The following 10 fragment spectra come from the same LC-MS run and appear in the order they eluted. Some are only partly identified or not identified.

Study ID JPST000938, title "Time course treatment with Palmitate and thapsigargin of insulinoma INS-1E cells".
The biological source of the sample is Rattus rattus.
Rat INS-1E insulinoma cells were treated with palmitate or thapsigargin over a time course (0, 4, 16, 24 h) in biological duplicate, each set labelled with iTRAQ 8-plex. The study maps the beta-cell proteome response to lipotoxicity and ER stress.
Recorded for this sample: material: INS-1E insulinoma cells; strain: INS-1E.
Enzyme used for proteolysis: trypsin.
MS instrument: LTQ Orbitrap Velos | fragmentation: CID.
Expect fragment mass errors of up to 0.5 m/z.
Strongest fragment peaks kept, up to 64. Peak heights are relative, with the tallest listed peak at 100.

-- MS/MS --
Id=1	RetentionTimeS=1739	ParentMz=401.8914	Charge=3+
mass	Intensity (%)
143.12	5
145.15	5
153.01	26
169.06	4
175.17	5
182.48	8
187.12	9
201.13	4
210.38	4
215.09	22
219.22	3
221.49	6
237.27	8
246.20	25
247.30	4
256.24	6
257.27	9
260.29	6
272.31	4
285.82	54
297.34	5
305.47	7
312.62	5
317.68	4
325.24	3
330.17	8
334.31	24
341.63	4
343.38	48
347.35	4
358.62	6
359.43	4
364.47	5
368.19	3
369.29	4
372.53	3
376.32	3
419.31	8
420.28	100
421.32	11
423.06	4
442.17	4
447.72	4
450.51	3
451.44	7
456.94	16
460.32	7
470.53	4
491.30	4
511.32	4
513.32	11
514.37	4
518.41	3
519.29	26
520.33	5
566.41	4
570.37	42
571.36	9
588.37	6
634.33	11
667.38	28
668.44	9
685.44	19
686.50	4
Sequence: [iTRAQ8plex]-TLDPNSPR [50%]; [iTRAQ8plex]-DVDGAT[Dehydrated]LAR [20%]
The evidence is split between these peptides.
Ions assigned for the first candidate: y5++ (285.82), y6++ (343.38), y5 (570.37), y6-H2O (667.38), b2 (519.29), y6-H2O++ (334.31), y6 (685.44), b3 (634.33), y5 isotope (571.36), y6-H2O isotope (668.44), y4++ (237.27), y1 (175.17), b2 isotope (520.33), y6 isotope (686.50), y2 (272.31)

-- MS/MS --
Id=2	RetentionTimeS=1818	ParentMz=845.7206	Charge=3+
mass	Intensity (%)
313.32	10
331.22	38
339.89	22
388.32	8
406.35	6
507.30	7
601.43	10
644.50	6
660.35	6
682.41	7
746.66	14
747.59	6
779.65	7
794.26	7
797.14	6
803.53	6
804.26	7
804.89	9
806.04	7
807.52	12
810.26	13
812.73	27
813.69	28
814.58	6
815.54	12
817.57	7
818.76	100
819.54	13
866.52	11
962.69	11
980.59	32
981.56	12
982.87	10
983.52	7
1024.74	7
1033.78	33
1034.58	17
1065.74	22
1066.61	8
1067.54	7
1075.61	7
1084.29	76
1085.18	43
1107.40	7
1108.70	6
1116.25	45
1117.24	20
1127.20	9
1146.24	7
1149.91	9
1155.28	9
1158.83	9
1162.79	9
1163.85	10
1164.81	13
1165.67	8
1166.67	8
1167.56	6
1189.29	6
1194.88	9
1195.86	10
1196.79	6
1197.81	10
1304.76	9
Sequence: [iTRAQ8plex]-TTSSANNPNLM[Oxidation]YQDECDRR [60%]
Ions assigned: y8 (1084.29), y8 isotope (1085.18), y2 (331.22), b7 (980.59), y5++ (339.89), y18++ (1065.74), b7 isotope (981.56), b6 (866.52), y2-H2O (313.32), b10 (1304.76), b2 (507.30), b1 (406.35), y5-H2O (660.35)

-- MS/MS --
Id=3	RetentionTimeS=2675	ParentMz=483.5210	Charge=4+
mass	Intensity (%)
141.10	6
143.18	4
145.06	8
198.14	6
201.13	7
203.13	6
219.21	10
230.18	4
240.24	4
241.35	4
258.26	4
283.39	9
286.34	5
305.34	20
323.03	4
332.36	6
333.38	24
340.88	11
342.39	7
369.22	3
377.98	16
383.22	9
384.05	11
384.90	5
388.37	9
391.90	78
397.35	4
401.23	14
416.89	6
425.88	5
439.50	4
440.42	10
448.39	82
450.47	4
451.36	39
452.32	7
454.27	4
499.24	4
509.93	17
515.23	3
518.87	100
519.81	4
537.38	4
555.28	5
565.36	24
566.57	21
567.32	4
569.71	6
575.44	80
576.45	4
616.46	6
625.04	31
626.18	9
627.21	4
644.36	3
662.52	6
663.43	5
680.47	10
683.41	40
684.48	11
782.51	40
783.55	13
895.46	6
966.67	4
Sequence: [iTRAQ8plex]-YSQVLAN[Deamidated]GLDNK[iTRAQ8plex] [98%]
Ions assigned: y7++ (518.87), b5++ (448.39), y8++ (575.44), b4++ (391.90), b3 (683.41), b4 (782.51), y1 (451.36), y9++ (625.04), y2 (565.36), y7-H2O++ (509.93), b4 isotope (783.55), b3 isotope (684.48), y3++ (340.88), y3 (680.47), y2++ (283.39), y1 isotope (452.32), b5 (895.46), b2 (555.28), y5++ (425.88), b2-H2O (537.38), y4++ (397.35), b6 (966.67)

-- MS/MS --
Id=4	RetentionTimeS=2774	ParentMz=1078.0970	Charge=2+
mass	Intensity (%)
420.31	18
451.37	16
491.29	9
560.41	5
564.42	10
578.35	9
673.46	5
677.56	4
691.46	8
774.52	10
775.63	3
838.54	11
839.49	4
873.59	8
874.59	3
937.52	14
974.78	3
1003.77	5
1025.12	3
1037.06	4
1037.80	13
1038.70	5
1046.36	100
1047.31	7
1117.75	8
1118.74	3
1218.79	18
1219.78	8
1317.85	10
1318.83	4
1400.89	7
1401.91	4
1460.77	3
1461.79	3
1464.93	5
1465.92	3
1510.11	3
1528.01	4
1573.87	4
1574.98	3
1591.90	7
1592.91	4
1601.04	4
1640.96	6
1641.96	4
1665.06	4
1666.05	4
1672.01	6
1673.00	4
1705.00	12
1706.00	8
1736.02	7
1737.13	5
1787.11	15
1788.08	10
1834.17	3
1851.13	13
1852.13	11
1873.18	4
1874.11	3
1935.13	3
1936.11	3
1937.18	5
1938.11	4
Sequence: [iTRAQ8plex]-DASLM[Oxidation]VTNDGAT[Dehydrated]ILK[iTRAQ8plex] [45%]; [iTRAQ8plex]-DASLM[Oxidation]VTND[Dehydrated]GATILK[iTRAQ8plex] [40%]
The peaks do not settle the modification site.
Ions assigned for the first candidate: b1 (420.31), y9 (1218.79), y1 (451.37), b6 (937.52), b14 (1705.00), b5 (838.54), y2 (564.42), y10 (1317.85), b3 (578.35), b2 (491.29), b14 isotope (1706.00), b4 (691.46), y9 isotope (1219.78), y8 (1117.75), b13 (1591.90), y14 (1736.02), b4-H2O (673.46), b3-H2O (560.41), y14 isotope (1737.13), y11 (1464.93), y7 (1003.77), y10 isotope (1318.83), b5 isotope (839.49), b13 isotope (1592.91), y13 isotope (1666.05), y3 (677.56), b13-H2O (1573.87), y13 (1665.06), b12-H2O (1460.77), y11 isotope (1465.92), y8 isotope (1118.74)

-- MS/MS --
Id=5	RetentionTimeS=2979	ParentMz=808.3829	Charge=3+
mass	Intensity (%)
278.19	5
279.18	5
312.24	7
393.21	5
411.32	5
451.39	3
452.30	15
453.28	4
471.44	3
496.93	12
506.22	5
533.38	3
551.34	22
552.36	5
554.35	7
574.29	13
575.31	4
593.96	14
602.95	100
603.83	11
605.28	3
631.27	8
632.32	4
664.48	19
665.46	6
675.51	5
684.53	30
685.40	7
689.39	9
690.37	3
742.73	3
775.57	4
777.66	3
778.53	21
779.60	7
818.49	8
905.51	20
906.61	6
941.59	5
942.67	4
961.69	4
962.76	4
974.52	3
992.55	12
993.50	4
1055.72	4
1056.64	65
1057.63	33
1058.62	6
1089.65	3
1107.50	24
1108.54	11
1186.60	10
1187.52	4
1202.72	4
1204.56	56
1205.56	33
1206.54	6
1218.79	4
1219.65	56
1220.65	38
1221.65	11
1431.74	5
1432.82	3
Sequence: [iTRAQ8plex]-FVINYDYPN[Deamidated]SSEDYVHR [99%]
Ions assigned: y10++ (602.95), b6 or b15++ (1056.64), b7 (1219.65), y10 (1204.56), b7 isotope (1220.65), y10 isotope (1205.56), y11++ (684.53), y9 (1107.50), b2 (551.34), b4 (778.53), y7 (905.51), b3 (664.48), b1 (452.30), y10-H2O++ (593.96), y4 (574.29), y8 (992.55), y8++ (496.93), y9 isotope (1108.54), y10-H2O (1186.60), y5 (689.39), y6 (818.49), b4 isotope (779.60), y2 (312.24), y9++ (554.35), y7 isotope (906.61), b3 isotope (665.46), b5 (941.59), y3 (411.32), y3-H2O (393.21), b2 isotope (552.36), b9 (1431.74), y8 isotope (993.50), b7-NH3 (1202.72), y4 isotope (575.31), y5 isotope (690.37), b2-H2O (533.38), b9 isotope (1432.82), y8-H2O (974.52)

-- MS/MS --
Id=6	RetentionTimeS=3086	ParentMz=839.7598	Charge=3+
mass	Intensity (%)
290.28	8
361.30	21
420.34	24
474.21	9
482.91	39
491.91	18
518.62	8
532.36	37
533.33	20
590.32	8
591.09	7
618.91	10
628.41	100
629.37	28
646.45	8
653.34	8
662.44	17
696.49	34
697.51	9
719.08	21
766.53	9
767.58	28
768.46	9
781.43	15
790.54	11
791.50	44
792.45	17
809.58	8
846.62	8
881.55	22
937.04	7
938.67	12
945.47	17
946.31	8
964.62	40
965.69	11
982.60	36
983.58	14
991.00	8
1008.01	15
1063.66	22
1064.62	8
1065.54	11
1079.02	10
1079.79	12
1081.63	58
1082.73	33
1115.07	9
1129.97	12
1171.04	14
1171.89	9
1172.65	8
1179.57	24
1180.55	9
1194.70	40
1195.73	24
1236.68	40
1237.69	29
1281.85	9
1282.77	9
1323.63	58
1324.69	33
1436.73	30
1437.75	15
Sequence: [iTRAQ8plex]-DLYANTVLSGGT[Dehydrated]TM[Oxidation]YPGIADR [45%]; [iTRAQ8plex]-DLYANTVLSGGTT[Dehydrated]M[Oxidation]YPGIADR [45%]
The peaks do not settle the modification site.
Ions assigned for the first candidate: y6 (628.41), b7 (1081.63), y13 (1323.63), y7 (791.50), y12 (1236.68), b6-H2O (964.62), b8 (1194.70), b6 (982.60), b3 (696.49), b7 isotope (1082.73), y13 isotope (1324.69), y14 (1436.73), y12 isotope (1237.69), b4 (767.58), y6 isotope (629.37), y11 (1179.57), b1 (420.34), b8 isotope (1195.73), b5 (881.55), b7-H2O (1063.66), y14++ (719.08), y3 (361.30), b15++ (945.47), y7 isotope (792.45), y13++ (662.44), y14 isotope (1437.75), b6 isotope (983.58), y8 (938.67), b6-H2O isotope (965.69), b13++ (790.54), y12++ (618.91), b18++ (1079.02), b9 (1281.85), y11 isotope (1180.55), y4 (474.21), b3 isotope (697.51), b9 isotope (1282.77), y11++ (590.32), y2 (290.28), y13-H2O++ (653.34)

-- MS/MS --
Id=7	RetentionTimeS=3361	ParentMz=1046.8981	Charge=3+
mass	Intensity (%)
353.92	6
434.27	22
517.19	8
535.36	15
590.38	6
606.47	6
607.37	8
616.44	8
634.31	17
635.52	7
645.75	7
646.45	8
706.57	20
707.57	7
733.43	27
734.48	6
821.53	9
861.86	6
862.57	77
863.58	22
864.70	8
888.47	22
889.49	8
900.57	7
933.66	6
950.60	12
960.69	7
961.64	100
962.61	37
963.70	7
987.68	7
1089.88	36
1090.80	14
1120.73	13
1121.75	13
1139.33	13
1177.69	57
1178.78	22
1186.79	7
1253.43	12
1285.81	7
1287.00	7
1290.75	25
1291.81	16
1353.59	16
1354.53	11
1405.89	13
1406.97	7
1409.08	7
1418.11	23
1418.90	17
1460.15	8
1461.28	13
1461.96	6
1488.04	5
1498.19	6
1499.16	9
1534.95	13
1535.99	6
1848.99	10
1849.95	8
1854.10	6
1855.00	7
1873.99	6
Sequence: [iTRAQ8plex]-ETVVEVPQVTW[Dioxidation]EDIGGLEDVK[iTRAQ8plex]R [80%]
Ions assigned: b6 (961.64), b5 (862.57), y8 (1177.69), b6 isotope (962.61), y16++ (1089.88), b4 (733.43), y9 (1290.75), y8 isotope (1178.78), b1 (434.27), b5 isotope (863.58), y3 (706.57), b3 (634.31), y21++ (1353.59), y9 isotope (1291.81), b2 (535.36), y7 (1120.73), y11 (1534.95), y17++ (1139.33), y10 (1405.89), y5 (950.60), y19++ (1253.43), b13 (1848.99), y4 (821.53), b3-H2O (616.44), b13 isotope (1849.95), y2 (607.37), b8 (1186.79), y13 isotope (1855.00), y10 isotope (1406.97), y3 isotope (707.57), b9 (1285.81), y2-NH3 (590.38), a3 (606.47), y13 (1854.10), y11 isotope (1535.99), b4 isotope (734.48), y3++ (353.92)

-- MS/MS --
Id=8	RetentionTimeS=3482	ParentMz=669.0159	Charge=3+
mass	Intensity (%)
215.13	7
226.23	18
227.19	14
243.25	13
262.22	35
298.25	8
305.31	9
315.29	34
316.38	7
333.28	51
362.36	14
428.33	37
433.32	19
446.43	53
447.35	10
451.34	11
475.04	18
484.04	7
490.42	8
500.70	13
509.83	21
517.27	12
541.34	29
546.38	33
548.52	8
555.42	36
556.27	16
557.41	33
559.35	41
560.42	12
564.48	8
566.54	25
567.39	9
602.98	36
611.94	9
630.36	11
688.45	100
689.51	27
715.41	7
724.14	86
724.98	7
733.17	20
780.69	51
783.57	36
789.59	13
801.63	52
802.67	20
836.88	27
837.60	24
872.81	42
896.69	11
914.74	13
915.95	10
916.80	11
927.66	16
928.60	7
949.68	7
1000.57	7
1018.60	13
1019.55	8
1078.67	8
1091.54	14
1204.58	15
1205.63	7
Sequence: [iTRAQ8plex]-GAGT[Dehydrated]DENC[Carbamidomethyl]LIEILASR [65%]; [iTRAQ8plex]-GAGTD[Dehydrated]ENC[Carbamidomethyl]LIEILASR [15%]; [iTRAQ8plex]-GAGTDE[Dehydrated]NC[Carbamidomethyl]LIEILASR [10%]
The peaks do not settle the modification site.
Ions assigned for the first candidate: y6 or b5 (688.45), b11++ (724.14), y4 (446.43), y7 (801.63), b12++ (780.69), y3 (333.28), b14++ (872.81), y5 (559.35), y4-H2O (428.33), b4-H2O (555.42), b9++ (602.98), y7-H2O (783.57), y2 (262.22), y3-H2O (315.29), b8++ (546.38), y5-H2O (541.34), b13++ (836.88), y7 isotope (802.67), b2 (433.32), b4-H2O isotope (556.27), b9 (1204.58), b1 (362.36), b8 (1091.54), y8 (914.74), y5 isotope (560.42), y4 isotope (447.35), b3 (490.42), b9 isotope (1205.63)

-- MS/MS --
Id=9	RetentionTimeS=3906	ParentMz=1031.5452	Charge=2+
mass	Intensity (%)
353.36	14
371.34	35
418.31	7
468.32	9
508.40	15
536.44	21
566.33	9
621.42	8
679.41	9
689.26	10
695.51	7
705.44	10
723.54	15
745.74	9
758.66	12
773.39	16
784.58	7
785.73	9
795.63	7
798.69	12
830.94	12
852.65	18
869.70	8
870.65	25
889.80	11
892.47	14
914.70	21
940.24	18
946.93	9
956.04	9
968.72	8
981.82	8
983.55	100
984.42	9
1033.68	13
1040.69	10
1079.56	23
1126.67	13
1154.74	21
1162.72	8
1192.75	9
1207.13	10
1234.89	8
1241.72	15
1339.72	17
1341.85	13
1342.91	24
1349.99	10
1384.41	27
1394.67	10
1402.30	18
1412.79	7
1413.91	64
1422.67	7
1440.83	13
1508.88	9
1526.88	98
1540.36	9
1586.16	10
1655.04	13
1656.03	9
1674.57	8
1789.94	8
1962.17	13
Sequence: [iTRAQ8plex]-M[Oxidation]AVTFIGNSTAIQELF [99%]
Ions assigned: b6 (983.55), b12 (1526.88), b11 (1413.91), b5 (870.65), b10 (1342.91), y10 (1079.56), y4 (536.44), b8 (1154.74), b5-H2O (852.65), y12 (1339.72), b9 (1241.72), b4 (723.54), y13 (1440.83), b13 (1655.04), b7 (1040.69), b4-H2O (705.44), b13 isotope (1656.03), b6 isotope (984.42), y11 (1192.75), b12-H2O (1508.88), a4 (695.51), y13-H2O (1422.67)

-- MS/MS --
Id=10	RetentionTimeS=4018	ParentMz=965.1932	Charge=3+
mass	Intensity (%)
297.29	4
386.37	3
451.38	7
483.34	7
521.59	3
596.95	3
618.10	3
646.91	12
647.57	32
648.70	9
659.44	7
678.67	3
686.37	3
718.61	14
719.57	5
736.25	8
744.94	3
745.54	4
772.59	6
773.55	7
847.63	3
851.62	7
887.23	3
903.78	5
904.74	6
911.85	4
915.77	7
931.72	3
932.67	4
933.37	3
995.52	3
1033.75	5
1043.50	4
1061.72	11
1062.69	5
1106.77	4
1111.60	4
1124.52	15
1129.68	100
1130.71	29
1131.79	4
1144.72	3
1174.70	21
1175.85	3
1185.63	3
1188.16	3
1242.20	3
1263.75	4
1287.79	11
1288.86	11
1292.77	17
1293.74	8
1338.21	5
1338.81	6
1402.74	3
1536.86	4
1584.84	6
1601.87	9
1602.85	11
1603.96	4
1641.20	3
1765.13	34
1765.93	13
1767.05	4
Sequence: [iTRAQ8plex]-DGT[Dehydrated]VLC[Carbamidomethyl]ELINSLYPEGQAPVK[iTRAQ8plex] [45%]; [iTRAQ8plex]-D[Dehydrated]GTVLC[Carbamidomethyl]ELINSLYPEGQAPVK[iTRAQ8plex] [40%]
The peaks do not settle the modification site.
Ions assigned for the first candidate: y8 (1129.68), b13 (1765.13), y3 (647.57), y8 isotope (1130.71), b8 (1174.70), y9 (1292.77), b18++ (1124.52), y4 (718.61), y9++ (646.91), b9 (1287.79), y16++ or b7 (1061.72), b9 isotope (1288.86), y3 isotope (648.70), b12 (1601.87), b11-H2O++ (736.25), y9 isotope (1293.74), y1 (451.38), b4 (659.44), y13-H2O++ (851.62), b5 (772.59), y4 isotope (719.57), y6 (903.78), b6 (932.67), b8 isotope (1175.85), b11++ (744.94), b14++ (931.72)